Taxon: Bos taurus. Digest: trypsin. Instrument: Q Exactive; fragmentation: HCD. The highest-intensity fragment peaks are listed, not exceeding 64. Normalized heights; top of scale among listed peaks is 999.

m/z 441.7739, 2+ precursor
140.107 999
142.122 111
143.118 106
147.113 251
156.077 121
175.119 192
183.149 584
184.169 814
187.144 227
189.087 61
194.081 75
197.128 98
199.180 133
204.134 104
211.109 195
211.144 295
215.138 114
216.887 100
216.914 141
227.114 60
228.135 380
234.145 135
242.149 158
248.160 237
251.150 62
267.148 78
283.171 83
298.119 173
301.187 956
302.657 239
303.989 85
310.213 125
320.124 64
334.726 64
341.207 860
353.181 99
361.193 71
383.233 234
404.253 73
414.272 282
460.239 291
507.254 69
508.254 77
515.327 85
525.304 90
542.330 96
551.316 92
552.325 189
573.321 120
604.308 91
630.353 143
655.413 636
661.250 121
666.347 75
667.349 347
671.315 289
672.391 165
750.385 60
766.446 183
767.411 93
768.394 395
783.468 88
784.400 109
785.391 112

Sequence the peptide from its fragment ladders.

The neutral mass is 881.533 Da for the 2+ precursor at m/z 441.7739.

y series from the C-terminal end, starting value H2O + H+ (19.018):
y1 147.113: +128.095 = K
y2 204.134: +57.021 = G
y3 301.187: +97.053 = P
y4 414.272: +113.085 = L/I
y5 542.330: +128.058 = Q
y6 655.413: +113.083 = L/I
y7 783.468: +128.055 = Q
Gap from the last y ion to MH+: 99.07 = V

The matched peptide is VQLQLPGK, calculated mass 881.533 Da. These steps cannot tell L from I.

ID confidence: 99%
Peak identities: 147.113 y1+, 204.134 y2+, 211.109 b2-NH3+, 228.135 b2+, 301.187 y3+, 414.272 y4+, 525.304 y5-NH3+, 542.330 y5+, 655.413 y6+, 766.446 y7-NH3+, 783.468 y7+